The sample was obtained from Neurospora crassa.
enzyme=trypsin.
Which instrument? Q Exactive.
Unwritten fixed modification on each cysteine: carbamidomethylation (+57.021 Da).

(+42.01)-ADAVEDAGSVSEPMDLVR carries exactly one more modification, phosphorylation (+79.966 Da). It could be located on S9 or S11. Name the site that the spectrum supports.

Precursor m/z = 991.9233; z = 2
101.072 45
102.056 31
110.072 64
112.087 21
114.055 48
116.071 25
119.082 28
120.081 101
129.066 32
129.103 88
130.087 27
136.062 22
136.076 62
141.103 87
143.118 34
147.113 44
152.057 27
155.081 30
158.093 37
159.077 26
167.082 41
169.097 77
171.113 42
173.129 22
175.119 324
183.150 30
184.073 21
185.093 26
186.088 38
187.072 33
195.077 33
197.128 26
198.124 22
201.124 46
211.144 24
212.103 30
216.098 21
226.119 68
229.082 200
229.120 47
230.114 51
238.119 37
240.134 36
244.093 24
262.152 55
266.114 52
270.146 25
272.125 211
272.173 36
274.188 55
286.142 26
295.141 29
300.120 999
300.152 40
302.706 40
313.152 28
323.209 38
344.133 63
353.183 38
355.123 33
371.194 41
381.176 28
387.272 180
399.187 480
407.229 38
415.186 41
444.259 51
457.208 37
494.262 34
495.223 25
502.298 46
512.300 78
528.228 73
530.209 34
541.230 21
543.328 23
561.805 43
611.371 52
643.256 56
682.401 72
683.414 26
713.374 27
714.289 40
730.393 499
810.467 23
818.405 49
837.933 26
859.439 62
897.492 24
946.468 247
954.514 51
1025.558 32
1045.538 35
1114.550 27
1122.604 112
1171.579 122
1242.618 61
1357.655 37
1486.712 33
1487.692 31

Supporting ion data: y8 at 946.468 and y9 at 1045.538. Fit: S9, not S11. Localized to S9: (+42.01)-ADAVEDAGS(+79.97)VSEPMDLVR.

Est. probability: 99%
Fragment matches:
* 101.07 = internal AG-CO
* 102.06 = immonium E
* 112.09 = immonium R-NH3
* 114.06 = b1
* 129.07 = internal AG
* 143.12 = internal AV-CO
* 158.09 = y1-NH3
* 159.08 = internal DA-CO
* 171.11 = internal AV
* 175.12 = y1
* 187.07 = internal DA
* 201.12 = internal VE-CO
* 229.08 = b2
* 229.12 = internal VE
* 244.09 = internal DAG
* 272.13 = a3
* 274.19 = y2
* 286.14 = internal DAV
* 300.12 = b3
* 371.19 = a4
* 381.18 = b4-H2O
* 387.27 = y3
* 399.19 = b4
* 415.19 = internal DAVE
* 457.21 = internal PMDL
* 502.30 = y4
* 528.23 = b5
* 643.26 = b6
* 714.29 = b7
* 730.39 = y6
* 859.44 = y7
* 946.47 = y8
* 1045.54 = y9
* 1114.55 = y10-H3PO4
* 1171.58 = y11-H3PO4
* 1242.62 = y12-H3PO4
* 1357.66 = y13-H3PO4